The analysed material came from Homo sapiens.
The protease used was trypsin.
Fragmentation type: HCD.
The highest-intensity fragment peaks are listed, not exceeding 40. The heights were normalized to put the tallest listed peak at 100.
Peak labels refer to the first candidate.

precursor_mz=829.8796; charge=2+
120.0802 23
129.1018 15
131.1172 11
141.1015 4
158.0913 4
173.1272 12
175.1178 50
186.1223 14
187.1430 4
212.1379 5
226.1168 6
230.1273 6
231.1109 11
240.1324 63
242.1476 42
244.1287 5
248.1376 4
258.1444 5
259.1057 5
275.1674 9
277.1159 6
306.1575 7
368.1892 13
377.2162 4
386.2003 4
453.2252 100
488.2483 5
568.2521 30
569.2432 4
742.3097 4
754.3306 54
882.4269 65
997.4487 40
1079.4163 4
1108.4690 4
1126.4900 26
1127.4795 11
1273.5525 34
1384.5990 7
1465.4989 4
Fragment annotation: 175.1178 is y(1)+ +R, 306.1575 is y(2)+ +M, 453.2252 is y(3)+ +F, 568.2521 is y(4)+ +D, 754.3306 is y(5)+ +W, 882.4269 is y(6)+ +K, 997.4487 is y(7)+ +D, 1126.4900 is y(8)+ +E, 1273.5525 is y(9)+ +F, 258.1444 is b(3)+ +GSL, 386.2003 is b(4)+ +Q, 158.0913 is y(1)-NH3+, 1108.4690 is y(8)-H2O+, 1384.5990 is y(10)-NH3+, 240.1324 is b(3)-H2O+, 368.1892 is b(4)-H2O+, 242.1476 is LQ internal, 244.1287 is DK internal, 259.1057 is FE-H2O internal, 277.1159 is FE internal, 120.0802 is immonium F
Suggested sequence: GSLQFEDKWDFMR - 99%
PTMs: none | Elemental formula: C75H107N19O22S | Error: -6.8 ppm | Protein match: Cullin-5 (CUL5, Q93034) | Location: 11-23 | Organism: Homo sapiens | Residues whose order the peaks leave open: G1-L3